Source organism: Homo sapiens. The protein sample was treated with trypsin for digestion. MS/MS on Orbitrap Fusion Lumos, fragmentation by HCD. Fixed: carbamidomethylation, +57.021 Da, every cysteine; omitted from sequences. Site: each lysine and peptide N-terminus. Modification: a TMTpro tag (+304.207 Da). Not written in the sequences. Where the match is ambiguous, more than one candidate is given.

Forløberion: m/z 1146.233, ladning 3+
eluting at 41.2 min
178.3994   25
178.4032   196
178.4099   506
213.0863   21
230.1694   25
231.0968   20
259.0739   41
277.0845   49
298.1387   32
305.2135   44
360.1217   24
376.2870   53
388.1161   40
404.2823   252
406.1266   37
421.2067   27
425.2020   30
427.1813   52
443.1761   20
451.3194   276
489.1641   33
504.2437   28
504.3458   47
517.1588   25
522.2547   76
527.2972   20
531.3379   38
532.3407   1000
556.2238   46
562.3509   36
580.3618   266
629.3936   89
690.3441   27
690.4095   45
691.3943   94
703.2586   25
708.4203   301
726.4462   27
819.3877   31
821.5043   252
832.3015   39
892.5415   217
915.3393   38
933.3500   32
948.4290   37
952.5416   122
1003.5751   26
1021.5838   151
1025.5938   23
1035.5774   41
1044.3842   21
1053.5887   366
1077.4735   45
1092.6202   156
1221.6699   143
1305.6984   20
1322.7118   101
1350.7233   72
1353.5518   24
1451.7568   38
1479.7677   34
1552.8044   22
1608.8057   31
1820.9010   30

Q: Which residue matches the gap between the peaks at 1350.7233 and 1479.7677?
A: Observed difference: 129.0444. Matching residue: glutamate (E). Residue mass: 129.0426.

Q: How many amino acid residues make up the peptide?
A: Residues: 25.

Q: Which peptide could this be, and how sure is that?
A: VQPPPETPAEEEM[Oxidation]ETETEAEALQEK 99%

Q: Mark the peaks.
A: 213.0863 (int. ET-H2O), 231.0968 (int. ET), 259.0739 (int. EM[Oxidation]-H2O), 277.0845 (int. EM[Oxidation]), 298.1387 (int. PAE), 305.2135 (whole tag), 376.2870 (a1), 388.1161 (int. EEM[Oxidation]-H2O), 404.2823 (b1), 406.1266 (int. EEM[Oxidation]), 421.2067 (int. PPPE), 425.2020 (int. PPET), 427.1813 (int. PAEE), 451.3194 (y1), 504.3458 (a2), 522.2547 (int. PPPET), 532.3407 (b2), 556.2238 (int. PAEEE), 562.3509 (y2-H2O), 580.3618 (y2), 629.3936 (b3), 690.4095 (y3-H2O), 691.3943 (y3-NH3), 703.2586 (int. PAEEEM[Oxidation]), 708.4203 (y3), 726.4462 (b4), 821.5043 (y4), 892.5415 (y5), 952.5416 (b6), 1003.5751 (y6-H2O), 1021.5838 (y6), 1025.5938 (a7), 1035.5774 (b7-H2O), 1053.5887 (b7), 1092.6202 (y7), 1221.6699 (b9), 1322.7118 (y9), 1350.7233 (b10), 1451.7568 (y10), 1479.7677 (b11), 1552.8044 (y11), 1608.8057 (b12)